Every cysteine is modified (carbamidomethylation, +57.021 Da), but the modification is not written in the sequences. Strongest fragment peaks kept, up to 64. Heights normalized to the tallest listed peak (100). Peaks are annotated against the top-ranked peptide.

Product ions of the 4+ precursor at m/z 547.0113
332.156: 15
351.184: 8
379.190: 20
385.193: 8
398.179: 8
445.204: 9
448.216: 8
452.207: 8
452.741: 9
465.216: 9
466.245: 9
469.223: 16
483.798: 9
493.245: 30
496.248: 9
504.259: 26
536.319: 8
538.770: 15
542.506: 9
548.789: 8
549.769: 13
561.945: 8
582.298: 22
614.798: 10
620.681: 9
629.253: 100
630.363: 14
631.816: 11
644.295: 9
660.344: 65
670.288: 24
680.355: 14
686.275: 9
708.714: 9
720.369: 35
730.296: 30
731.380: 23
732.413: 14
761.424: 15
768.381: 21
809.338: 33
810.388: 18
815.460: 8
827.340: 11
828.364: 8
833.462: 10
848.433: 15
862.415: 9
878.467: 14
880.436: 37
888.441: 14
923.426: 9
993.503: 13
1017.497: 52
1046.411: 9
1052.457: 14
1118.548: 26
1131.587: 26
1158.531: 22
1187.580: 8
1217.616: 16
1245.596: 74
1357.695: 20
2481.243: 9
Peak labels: 398.179 = b3, 469.223 = y3, 542.506 = prec-H2O^4+, 549.769 = b11-H2O^2+, 629.253 = y4, 644.295 = y10-H2O^2+, 670.288 = b7, 730.296 = y5, 809.338 = y6-H2O, 827.340 = y6, 862.415 = b9-H2O, 880.436 = b9, 923.426 = y7-NH3, 1017.497 = b10, 1052.457 = y8-NH3, 1245.596 = b12
Interpretation: PYHGGSAPLHVELPTCMYR
Match confidence: confident, 99%
Other possibilities: none
PTMs: only the fixed ones
Formula: C97H145N27O27S2
Theoretical neutral mass: 2184.0245 Da
Share of listed intensity explained: 38%
Backbone bonds with an ion: 9 of 18
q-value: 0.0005
Taxon: Mus musculus

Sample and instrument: Sample organism: Mus musculus. Recorded for this sample: material: sperm from caudal epididymis; time: 8 weeks old; multiplexed genotypes: Tmem232 knockout and wild type. The digesting enzyme was trypsin. The mass spectrometer was timsTOF Pro. Fragment m/z values are singly charged equivalents where a charge could be assigned, and as recorded otherwise.